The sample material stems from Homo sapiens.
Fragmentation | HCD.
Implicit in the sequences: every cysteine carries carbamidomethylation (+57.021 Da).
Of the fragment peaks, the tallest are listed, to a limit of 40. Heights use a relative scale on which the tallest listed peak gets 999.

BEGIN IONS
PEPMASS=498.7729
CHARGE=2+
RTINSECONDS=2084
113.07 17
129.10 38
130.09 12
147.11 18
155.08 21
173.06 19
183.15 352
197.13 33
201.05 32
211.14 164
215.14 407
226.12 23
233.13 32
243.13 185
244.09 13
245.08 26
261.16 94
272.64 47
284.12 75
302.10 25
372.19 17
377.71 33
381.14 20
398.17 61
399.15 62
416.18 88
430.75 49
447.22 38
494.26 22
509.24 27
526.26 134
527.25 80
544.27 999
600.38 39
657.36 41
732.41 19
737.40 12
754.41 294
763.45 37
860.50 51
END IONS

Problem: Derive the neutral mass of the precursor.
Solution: Computed: 995.531 Da. Method: (m/z − 1.00728) × 2.

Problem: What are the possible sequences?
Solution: IEPLPGENK
Confidence in the match: 99%

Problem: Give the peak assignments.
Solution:
y1-H2O+: 129.10
y1-NH3+: 130.09
y1+: 147.11
int. PG: 155.08
int. PL-CO: 183.15
int. PL: 211.14
a2+: 215.14
b2+: 243.13
int. EN: 244.09
y2+: 261.16
y5++: 272.64
int. PGE: 284.12
y3-H2O+: 372.19
y7++: 377.71
int. PGEN: 398.17
y4+: 447.22
int. PLPGE: 494.26
y5-H2O+: 526.26
y5+: 544.27
y6+: 657.36
y7+: 754.41